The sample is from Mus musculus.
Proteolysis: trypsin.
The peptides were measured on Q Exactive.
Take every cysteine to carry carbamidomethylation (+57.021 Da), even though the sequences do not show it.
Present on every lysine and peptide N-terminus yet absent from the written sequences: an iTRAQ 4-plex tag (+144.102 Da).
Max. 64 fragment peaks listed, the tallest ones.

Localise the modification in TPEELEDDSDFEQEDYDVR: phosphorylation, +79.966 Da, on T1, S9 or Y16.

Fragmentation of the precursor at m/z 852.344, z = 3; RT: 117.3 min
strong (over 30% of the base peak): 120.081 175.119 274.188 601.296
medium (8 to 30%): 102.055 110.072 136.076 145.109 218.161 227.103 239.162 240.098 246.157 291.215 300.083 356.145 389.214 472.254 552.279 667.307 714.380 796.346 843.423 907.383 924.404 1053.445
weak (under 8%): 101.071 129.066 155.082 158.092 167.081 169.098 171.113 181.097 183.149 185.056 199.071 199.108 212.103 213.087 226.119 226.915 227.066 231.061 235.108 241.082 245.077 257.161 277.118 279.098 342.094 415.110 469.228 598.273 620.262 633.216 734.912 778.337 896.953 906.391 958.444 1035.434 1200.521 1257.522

Assigned site S9: TPEELEDDS(+79.97)DFEQEDYDVR. y4+ at 552.279, y5+ at 667.307 and y6+ at 796.346: consistent with S9, not with Y16. The evidence from b1+ at 246.157, b4+ at 601.296 and b5+ at 714.380 fits S9 and not T1.

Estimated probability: 99%
Identified fragments:
imm(Q) 101.071
imm(E) 102.055
imm(F) 120.081
imm(Y) 136.076
tag ion 145.109
y1-NH3+ 158.092
y1+ 175.119
internal PE-CO 199.108
a1+ 218.161
internal ED-H2O 227.066
internal PE 227.103
internal DD 231.061
internal ED 245.077
b1+ 246.157
y2-NH3+ 257.161
y2+ 274.188
internal FE 277.118
internal DY 279.098
internal PEE 356.145
y3+ 389.214
internal PEEL 469.228
b3+ 472.254
y4+ 552.279
internal PEELE 598.273
b4+ 601.296
y5+ 667.307
b5+ 714.380
y6-H2O+ 778.337
y6+ 796.346
b6+ 843.423
y7-H2O+ 906.391
y7-NH3+ 907.383
y7+ 924.404
b7+ 958.444
y8-H2O+ 1035.434
y8+ 1053.445
y9+ 1200.521
b10-H3PO4+ 1257.522